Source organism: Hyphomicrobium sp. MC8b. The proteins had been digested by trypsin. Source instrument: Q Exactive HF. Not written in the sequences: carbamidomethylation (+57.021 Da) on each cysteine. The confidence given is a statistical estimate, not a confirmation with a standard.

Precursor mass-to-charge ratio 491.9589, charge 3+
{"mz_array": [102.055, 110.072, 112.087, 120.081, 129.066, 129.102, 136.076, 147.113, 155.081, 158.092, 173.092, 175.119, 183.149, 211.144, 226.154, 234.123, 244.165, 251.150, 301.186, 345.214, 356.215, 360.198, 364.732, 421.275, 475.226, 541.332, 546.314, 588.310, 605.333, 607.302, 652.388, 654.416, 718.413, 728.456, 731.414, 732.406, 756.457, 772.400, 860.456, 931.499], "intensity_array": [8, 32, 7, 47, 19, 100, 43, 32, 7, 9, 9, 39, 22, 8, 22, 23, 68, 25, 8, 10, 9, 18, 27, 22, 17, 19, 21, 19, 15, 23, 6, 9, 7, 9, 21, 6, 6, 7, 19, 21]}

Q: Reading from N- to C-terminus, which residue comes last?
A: K = lysine.

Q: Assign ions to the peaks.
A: 112.087 (immonium R-NH3), 120.081 (immonium F), 129.102 (y1-H2O), 147.113 (y1), 226.154 (y2-H2O), 234.123 (a2), 244.165 (y2), 345.214 (y3), 475.226 (y4-NH3), 541.332 (y5-CH4SO), 546.314 (b4), 588.310 (y5-NH3), 605.333 (y5), 654.416 (y6-CH4SO), 718.413 (y6), 728.456 (a6), 756.457 (b6)

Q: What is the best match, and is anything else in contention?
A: NFRKPLILM[Oxidation]TPK
Chance of being right: 0.99

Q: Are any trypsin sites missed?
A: 1, namely after R3.